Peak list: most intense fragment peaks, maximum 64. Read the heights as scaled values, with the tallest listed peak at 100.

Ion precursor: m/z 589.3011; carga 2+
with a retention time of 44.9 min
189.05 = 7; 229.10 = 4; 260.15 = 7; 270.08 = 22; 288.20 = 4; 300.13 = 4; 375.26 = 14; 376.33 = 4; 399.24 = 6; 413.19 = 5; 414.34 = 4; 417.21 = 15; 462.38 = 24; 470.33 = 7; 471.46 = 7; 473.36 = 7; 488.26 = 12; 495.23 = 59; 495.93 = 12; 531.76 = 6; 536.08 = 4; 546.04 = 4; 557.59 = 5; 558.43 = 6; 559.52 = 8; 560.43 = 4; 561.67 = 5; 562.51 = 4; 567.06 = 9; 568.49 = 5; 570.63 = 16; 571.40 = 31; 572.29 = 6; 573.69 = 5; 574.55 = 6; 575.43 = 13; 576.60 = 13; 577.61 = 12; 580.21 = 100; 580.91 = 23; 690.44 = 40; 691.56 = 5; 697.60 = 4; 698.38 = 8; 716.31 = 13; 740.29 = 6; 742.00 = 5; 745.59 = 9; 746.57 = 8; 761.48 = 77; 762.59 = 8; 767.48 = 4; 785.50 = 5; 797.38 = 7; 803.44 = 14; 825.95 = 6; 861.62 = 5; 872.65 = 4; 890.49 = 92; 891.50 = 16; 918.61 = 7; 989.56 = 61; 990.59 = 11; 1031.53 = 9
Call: STVEADLSDLK
P(correct): 99%
Formula: C49H84N12O21 | Monoisotopic mass: 1176.5874 Da | Mass error: +0.2 ppm | Intensity explained: 70% | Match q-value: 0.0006 | Precursor neutral mass: 1176.588 Da | Order not fixed by the main ion series: S1-T2, D9-L10
Matched peaks: 189.05 (b2) | 270.08 (b3-H2O) | 288.20 (b3) | 375.26 (y3) | 376.33 (y3 isotope) | 399.24 (b4-H2O) | 417.21 (b4) | 462.38 (y4) | 470.33 (b5-H2O) | 488.26 (b5) | 495.23 (y9++) | 558.43 (y5-NH3) | 575.43 (y5) | 580.21 (precursor-H2O++) | 690.44 (y6) | 691.56 (y6 isotope) | 698.38 (b7-H2O) | 716.31 (b7) | 761.48 (y7) | 762.59 (y7 isotope) | 785.50 (b8-H2O) | 803.44 (b8) | 890.49 (y8) | 891.50 (y8 isotope) | 989.56 (y9) | 990.59 (y9 isotope) | 1031.53 (b10)

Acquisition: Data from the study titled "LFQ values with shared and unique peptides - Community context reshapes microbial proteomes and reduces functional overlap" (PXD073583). The sample: medium: YCFA medium. The sample was digested using trypsin. Spectra were acquired by CID fragmentation. The fragment scans are low resolution (about ±0.5 m/z).